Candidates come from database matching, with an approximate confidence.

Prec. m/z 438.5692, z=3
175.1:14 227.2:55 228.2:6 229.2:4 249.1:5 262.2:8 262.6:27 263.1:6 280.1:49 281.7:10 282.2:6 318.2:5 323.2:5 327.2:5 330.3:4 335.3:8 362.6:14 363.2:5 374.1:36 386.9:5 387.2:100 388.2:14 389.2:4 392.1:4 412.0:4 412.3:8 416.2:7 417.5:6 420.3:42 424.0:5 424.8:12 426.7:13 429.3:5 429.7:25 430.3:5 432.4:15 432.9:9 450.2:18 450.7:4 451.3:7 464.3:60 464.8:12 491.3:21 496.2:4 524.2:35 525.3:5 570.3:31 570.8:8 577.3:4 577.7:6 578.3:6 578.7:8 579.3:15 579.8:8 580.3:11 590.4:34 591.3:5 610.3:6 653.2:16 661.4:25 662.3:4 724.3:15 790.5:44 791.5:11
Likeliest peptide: (tmtpro)-WVAEHPDR
P(correct): 99%
Modified residues: a TMTpro tag on the N-terminus; Elemental formula: C53[13C]7H89N15[15N]2O16; Mass error: +0.7 ppm; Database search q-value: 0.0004; Species: Streptomyces formicae; Observed mass: 1312.686 Da; Residues whose order the peaks leave open: P6-D7
Explained peaks:
175.1 y1
387.2 y3
524.2 y4
262.6 y4^2
653.2 y5
327.2 y5^2
724.3 y6
362.6 y6^2
412.3 y7^2
491.3 b1
590.4 b2
661.4 b3
790.5 b4
464.3 b5^2
570.3 b7^2
432.9 precursor-H2O^3
388.2 y3+i
525.3 y4+i
591.3 b2+i
662.3 b3+i
791.5 b4+i

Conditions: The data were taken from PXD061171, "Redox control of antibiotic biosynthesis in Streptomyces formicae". organism=Streptomyces formicae. Recorded for this sample: material: whole-cell biomass; medium: SFM agar; time: 5 days growth. Enzymatic digestion was performed using trypsin. Which instrument and fragmentation? Orbitrap Eclipse and CID. The fragment scans are low resolution (about ±0.5 m/z).